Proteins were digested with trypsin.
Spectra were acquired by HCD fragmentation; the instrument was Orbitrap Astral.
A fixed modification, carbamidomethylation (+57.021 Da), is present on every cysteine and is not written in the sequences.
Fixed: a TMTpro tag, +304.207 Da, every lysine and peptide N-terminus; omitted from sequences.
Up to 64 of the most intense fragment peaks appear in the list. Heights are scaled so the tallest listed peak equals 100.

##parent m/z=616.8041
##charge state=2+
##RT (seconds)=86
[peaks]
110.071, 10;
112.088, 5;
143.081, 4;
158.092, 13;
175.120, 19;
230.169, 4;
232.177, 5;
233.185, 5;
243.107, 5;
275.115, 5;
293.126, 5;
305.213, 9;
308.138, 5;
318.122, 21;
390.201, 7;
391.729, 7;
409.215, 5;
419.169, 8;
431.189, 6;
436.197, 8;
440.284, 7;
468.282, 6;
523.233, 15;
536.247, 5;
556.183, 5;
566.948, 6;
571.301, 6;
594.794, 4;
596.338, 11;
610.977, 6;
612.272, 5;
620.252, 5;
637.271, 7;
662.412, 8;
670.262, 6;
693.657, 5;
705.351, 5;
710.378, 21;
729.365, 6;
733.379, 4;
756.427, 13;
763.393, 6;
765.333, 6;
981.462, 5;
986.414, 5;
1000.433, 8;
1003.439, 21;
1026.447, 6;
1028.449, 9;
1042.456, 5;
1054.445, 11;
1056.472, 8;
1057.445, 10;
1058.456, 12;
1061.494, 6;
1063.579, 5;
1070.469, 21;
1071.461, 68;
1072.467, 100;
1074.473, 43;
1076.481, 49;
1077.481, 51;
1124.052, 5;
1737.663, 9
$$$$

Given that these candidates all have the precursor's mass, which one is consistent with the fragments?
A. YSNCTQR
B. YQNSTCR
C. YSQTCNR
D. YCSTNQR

B. For the b and y ions, the match counts are 3 for A, 8 for B, 3 for C and 3 for D.

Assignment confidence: 98%
Assigned peaks:
112.088 → immonium R-17
158.092 → y1-17
175.120 → y1
305.213 → intact tag
318.122 → y2-17
419.169 → y3-17
436.197 → y3
440.284 → a1
468.282 → b1
523.233 → y4
596.338 → b2
620.252 → y5-17
637.271 → y5
710.378 → b3
765.333 → y6